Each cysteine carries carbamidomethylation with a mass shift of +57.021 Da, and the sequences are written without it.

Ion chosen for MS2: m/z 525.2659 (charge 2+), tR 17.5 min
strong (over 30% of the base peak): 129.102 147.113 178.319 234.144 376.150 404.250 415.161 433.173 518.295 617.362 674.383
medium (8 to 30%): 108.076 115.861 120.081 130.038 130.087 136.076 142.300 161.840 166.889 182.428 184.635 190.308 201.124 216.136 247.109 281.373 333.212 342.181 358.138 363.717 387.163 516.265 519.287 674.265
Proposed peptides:
#1 (pyro)-QYTGVNAVSK, 0.99
Modified residues: cyclisation to pyroglutamate on the N-terminus | Mass error: -1.6 ppm | Share of listed intensity explained: 66% | Bonds covered: 7 of 9 | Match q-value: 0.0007 | From protein: Actin-related protein 3-B (actr3-b, A0A1L8EV45) | Location: 255-264 | Neutral mass: 1048.517 Da | Stretches of unproven order: Q1-T3
Identified fragments:
518.295	y5+
674.383	y7+
234.144	y2+
147.113	y1+
129.102	y1-H2O+
415.161	b4-H2O+
433.173	b4+
404.250	y4+
617.362	y6+
376.150	b3+
333.212	y3+
358.138	b3-H2O+
516.265	precursor-H2O++
247.109	a2+
136.076	Y immonium
216.136	y2-H2O+
130.087	y1-NH3+

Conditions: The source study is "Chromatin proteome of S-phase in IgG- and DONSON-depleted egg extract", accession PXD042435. The sample originates from Xenopus laevis. Recorded for this sample: material: egg extract replicating chromatin; fraction: band 09. The proteins were cleaved with trypsin. Acquisition instrument: Orbitrap Fusion Lumos.